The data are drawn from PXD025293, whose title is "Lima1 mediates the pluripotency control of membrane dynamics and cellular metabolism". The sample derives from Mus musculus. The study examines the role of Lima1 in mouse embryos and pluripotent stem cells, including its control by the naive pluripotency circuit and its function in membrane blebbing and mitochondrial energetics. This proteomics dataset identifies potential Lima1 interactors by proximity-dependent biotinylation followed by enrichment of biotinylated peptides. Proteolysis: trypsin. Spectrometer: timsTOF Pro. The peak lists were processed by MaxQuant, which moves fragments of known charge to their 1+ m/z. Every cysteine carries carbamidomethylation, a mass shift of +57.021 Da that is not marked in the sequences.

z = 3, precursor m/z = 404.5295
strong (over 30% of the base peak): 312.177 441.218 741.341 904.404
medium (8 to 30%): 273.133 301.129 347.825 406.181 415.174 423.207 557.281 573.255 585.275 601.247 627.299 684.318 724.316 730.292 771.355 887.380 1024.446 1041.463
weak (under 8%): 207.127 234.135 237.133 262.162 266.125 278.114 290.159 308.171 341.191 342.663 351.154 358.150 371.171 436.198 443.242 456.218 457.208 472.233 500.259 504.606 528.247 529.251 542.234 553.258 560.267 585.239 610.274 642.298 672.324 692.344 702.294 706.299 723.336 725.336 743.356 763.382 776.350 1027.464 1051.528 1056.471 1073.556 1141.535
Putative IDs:
1. AVHYGGWEHR 0.99
Chemical formula: C55H74N18O14 | Calculated mass: 1210.5632 Da | Precursor mass error: +2.9 ppm | Share of listed intensity explained: 71% | Backbone bonds with an ion: 7 of 9 | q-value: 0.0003 | Source protein: Neutral alpha-glucosidase AB (Ganab, Q8BHN3) | Species: Mus musculus | Measured neutral mass: 1210.567 Da | Order not shown by the fragments: A1-V2, H9-R10
Ions assigned: y2 at 312.177 | y3 at 441.218 | y4 at 627.299 | y5 at 684.318 | y5^2+ at 342.663 | y6 at 741.341 | y6^2+ at 371.171 | y7 at 904.404 | y8 at 1041.463 | y8^3+ at 347.825 | b3 at 308.171 | b6 at 585.275 | b7 at 771.355 | y3-18 at 423.207 | y4-17 at 610.274 | y6-18 at 723.336 | y6-17 at 724.316 | y7-17 at 887.380 | b3-18 at 290.159 | a6 at 557.281 | a7 at 743.356 | internal VH at 237.133 | internal HY-28 at 273.133 | internal YGG at 278.114 | internal HY at 301.129 | internal HYG at 358.150